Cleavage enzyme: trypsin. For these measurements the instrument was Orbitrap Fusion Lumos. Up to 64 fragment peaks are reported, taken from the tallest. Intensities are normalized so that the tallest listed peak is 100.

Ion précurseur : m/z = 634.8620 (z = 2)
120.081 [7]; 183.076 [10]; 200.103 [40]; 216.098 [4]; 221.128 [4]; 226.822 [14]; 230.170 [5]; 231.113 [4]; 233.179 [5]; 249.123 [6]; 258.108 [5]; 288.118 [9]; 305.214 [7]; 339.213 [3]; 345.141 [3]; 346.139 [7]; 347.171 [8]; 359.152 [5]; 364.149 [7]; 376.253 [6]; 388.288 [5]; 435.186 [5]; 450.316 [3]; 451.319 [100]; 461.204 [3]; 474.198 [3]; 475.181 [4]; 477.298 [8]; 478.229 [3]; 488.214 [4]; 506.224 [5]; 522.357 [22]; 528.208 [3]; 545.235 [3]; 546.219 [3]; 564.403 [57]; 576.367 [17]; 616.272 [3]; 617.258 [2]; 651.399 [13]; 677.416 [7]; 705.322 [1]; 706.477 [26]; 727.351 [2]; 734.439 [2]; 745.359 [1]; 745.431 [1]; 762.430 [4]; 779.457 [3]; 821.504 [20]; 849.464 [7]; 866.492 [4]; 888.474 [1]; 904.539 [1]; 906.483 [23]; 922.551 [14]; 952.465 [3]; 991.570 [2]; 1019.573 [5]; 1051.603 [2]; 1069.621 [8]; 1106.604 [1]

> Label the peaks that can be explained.
y1 +K(tmtpro) = 451.319, y2 +I = 564.403, y4 +AA = 706.477, y5 +D = 821.504, y6 +T = 922.551, y7 +F = 1069.621, b2 +AQ = 200.103, b3 +F = 347.171, b7 = 705.322, y6-H2O = 904.539, y7-H2O = 1051.603, b2-NH3 = 183.076, b5-H2O = 545.235, b5-NH3 = 546.219, b6-H2O = 616.272, b6-NH3 = 617.258, internal-FT-CO = 221.128, internal-FT-H2O = 231.113, internal-FT = 249.123, internal-DAA = 258.108, internal-TDA = 288.118, internal-FTD-H2O = 346.139, internal-FTD = 364.149, internal-FTDA = 435.186, immonium F = 120.081, cleaved tag = 305.214

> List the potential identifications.
AQFTDAAIK(tmtpro) (confidence 0.99)

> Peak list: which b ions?
b2, b3 and b7.